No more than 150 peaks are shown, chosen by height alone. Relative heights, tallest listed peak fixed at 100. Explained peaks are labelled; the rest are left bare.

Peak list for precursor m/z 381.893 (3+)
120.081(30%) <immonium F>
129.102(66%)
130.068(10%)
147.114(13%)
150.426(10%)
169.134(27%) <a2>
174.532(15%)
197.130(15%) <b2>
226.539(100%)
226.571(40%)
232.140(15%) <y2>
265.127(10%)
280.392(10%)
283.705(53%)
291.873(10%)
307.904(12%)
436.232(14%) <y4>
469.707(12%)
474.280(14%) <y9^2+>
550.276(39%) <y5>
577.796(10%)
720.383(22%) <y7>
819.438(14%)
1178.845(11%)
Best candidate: PVKVGINGFGR - secure
Elemental formula: C52H86N16O13 | Explained intensity: 31% | Bonds covered: 5 of 10 | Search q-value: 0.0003 | Observed mass: 1142.657 Da

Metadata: Organism(s): Fomitopsis pinicola. Cleavage enzyme: trypsin. These spectra were measured on Orbitrap Exploris 480.